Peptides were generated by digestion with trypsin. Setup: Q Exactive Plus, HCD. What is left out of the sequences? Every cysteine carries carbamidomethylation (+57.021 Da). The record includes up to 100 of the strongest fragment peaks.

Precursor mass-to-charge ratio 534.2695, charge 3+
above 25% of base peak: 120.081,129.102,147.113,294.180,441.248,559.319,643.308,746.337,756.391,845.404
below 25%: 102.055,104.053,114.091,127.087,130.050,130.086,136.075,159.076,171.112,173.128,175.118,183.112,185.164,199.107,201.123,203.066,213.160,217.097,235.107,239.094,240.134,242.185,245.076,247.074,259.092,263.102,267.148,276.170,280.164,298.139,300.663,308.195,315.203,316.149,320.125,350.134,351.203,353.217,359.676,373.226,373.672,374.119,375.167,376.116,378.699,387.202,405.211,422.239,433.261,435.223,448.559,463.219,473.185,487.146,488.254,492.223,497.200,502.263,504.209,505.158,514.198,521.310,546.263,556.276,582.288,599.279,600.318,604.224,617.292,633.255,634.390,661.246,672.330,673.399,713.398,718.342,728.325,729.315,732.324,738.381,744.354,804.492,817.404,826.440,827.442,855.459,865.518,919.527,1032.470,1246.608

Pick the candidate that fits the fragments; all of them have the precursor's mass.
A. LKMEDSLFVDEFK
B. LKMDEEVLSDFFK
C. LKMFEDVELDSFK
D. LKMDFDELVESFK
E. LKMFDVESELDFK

LKMDEEVLSDFFK, choice B.

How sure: firm, 99%
Peaks accounted for:
ion	m/z
y1	147.113
y2	294.180
y3	441.248
y4	556.276
y5	643.308
y6	756.391
y6 2+	378.699
y7	855.459
y12 2+	744.354
b2	242.185
b3	373.226
b4	488.254
b5	617.292
b6	746.337
b6 2+	373.672
b7	845.404
y1-H2O	129.102
y1-NH3	130.086
y2-H2O	276.170
y6-H2O	738.381
b5-H2O	599.279
b6-H2O	728.325
b6-NH3	729.315
a6	718.342
int. LS-CO	173.128
int. LS-H2O	183.112
int. VL-CO	185.164
int. LS	201.123
int. SD	203.066
int. VL	213.160
int. DE	245.076
int. MD	247.074
int. EE	259.092
int. LSD-H2O	298.139
int. LSD	316.149
int. SDF	350.134
int. DEE	374.119
int. KMD	375.167
int. MDE	376.116
int. LSDF	463.219
int. DEEV	473.185
int. SDFF	497.200
int. KMDE	504.209
int. MDEE	505.158
imm E	102.055
imm M	104.053
imm F	120.081
Another precursor seems to contribute: FDGILGLGFK [z=2] - b2 263.102, b3 320.125, y3 351.203, y5 521.310, y6 634.390, y8 804.492, y9 919.527